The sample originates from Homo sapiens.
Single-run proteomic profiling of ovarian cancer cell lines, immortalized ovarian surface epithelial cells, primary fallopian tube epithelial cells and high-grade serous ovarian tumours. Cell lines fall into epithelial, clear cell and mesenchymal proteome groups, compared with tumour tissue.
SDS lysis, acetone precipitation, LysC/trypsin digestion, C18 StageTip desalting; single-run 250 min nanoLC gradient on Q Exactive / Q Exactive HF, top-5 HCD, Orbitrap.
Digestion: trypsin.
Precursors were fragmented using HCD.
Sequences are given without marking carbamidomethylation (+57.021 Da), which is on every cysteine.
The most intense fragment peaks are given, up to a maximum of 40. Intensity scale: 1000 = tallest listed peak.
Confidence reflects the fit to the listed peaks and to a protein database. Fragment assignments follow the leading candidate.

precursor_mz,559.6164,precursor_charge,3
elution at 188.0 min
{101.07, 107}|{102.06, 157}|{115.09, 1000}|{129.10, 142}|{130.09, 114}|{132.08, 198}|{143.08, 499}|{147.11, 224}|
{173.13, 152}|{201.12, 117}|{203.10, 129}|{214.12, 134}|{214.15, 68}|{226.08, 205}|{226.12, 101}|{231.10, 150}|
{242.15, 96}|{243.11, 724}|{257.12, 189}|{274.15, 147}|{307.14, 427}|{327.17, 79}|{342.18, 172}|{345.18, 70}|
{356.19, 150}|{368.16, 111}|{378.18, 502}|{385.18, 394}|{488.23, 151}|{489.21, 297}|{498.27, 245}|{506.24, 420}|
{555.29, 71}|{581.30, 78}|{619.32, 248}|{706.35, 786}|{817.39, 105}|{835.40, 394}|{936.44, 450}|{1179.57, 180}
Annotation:
imm. Q 101.07
imm. E 102.06
a1 115.09
y1-18 129.10
y1-17 130.09
b1 143.08
y1 147.11
VT-28 internal 173.13
VT internal 201.12
TE-28 internal 203.10
QI-28 internal 214.15
TE internal 231.10
QI internal 242.15
NQ internal 243.11
b2 257.12
y2 307.14
GSVT internal 345.18
NQI internal 356.19
b3-17 368.16
y3 378.18
b3 385.18
y4-18 488.23
y4-17 489.21
b4 498.27
y4 506.24
b5 555.29
y5 619.32
y6 706.35
y7-18 817.39
y7 835.40
y8 936.44
y11 1179.57
Assignment: [+43.0058]-VNQIGSVTESIQACK (confidence 50%) / [+43.0058]-VNQIGSVTESLQACK (confidence 50%)
These differ only by I and L, which have the same mass.
Measured neutral mass: 1675.827 Da